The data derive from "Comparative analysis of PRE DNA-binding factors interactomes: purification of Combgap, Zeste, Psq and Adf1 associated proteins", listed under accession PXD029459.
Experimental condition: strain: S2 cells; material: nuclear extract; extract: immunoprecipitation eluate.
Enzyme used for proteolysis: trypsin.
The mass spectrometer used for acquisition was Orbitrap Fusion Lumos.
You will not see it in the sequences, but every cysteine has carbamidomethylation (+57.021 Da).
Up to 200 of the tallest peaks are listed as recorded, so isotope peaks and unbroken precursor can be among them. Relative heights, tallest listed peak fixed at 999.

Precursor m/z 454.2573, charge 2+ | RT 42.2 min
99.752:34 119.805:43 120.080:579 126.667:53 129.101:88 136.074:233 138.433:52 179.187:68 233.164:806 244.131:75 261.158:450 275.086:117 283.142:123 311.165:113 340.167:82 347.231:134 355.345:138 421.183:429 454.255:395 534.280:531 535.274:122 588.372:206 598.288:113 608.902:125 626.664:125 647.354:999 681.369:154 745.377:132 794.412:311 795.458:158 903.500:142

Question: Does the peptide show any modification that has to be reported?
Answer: No modifications to list.

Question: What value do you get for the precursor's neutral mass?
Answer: It is 906.500 Da, since (m/z − 1.00728) × 2 gives that value.

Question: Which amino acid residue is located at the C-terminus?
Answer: K (lysine).

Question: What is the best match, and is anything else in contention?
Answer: LFIICNK 0.98

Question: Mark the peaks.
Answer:
120.080  Imm-F
129.101  y1-H2O
233.164  a2
261.158  b2
421.183  y3
454.255  prec++
647.354  b5
794.412  y6